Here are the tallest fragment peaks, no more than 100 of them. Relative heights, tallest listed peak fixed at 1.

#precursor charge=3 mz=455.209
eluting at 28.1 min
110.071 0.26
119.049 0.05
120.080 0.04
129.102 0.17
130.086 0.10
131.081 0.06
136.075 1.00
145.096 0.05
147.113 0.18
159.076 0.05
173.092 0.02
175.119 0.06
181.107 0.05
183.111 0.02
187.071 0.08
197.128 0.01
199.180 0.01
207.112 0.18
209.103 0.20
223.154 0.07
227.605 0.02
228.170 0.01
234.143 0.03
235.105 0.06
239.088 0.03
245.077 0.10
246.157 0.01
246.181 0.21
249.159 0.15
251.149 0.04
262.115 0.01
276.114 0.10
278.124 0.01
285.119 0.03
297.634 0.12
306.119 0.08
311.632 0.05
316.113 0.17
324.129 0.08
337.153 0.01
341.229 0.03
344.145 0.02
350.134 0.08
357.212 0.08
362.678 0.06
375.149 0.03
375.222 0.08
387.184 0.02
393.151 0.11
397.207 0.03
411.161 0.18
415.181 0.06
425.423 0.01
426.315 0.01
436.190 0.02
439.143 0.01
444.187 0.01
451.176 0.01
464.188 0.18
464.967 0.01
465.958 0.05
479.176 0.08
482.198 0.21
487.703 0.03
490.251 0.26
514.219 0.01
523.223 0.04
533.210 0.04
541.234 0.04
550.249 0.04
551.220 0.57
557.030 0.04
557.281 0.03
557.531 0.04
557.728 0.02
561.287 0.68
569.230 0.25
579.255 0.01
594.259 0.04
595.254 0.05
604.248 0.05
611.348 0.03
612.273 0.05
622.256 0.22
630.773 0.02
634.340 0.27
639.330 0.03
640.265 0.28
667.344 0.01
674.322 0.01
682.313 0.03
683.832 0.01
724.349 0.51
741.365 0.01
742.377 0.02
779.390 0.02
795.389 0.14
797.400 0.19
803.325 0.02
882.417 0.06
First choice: HADSASAYADEVK
Assignment confidence: confident
PTMs: none
Theoretical neutral mass: 1362.6052 Da
Share of listed intensity explained: 78%
Cleavages seen: 11 of 12
Protein match: Ethanolamine-phosphate phospho-lyase (ETNPPL, Q8TBG4)
Position in protein: 182-194
Measured neutral mass: 1362.605 Da
Residues the ladder does not order: H1-A2
Marked peaks:
* 110.071 = imm H
* 129.102 = y1-H2O+
* 130.086 = y1-NH3+
* 131.081 = internal SA-CO
* 136.075 = imm Y
* 147.113 = y1+
* 159.076 = internal SA
* 181.107 = a2+
* 187.071 = internal AD
* 207.112 = internal AY-CO
* 209.103 = b2+
* 228.170 = y2-H2O+
* 235.105 = internal AY
* 245.077 = internal DE
* 246.181 = y2+
* 276.114 = b6-H2O++
* 285.119 = b6++
* 306.119 = b3-H2O+
* 311.632 = b7-H2O++
* 316.113 = internal ADE
* 324.129 = b3+
* 344.145 = internal DEV
* 350.134 = internal YAD
* 357.212 = y3-H2O+
* 362.678 = y6++
* 375.222 = y3+
* 393.151 = b4-H2O+
* 411.161 = b4+
* 415.181 = internal ADEV
* 464.188 = b5-H2O+
* 479.176 = internal YADE
* 482.198 = b5+
* 490.251 = y4+
* 541.234 = a6+
* 551.220 = b6-H2O+
* 561.287 = y5+
* 569.230 = b6+
* 612.273 = a7+
* 622.256 = b7-H2O+
* 640.265 = b7+
* 724.349 = y6+
* 795.389 = y7+
* 803.325 = b8+
* 882.417 = y8+

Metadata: Source organism: Homo sapiens. Fragmentation type: HCD.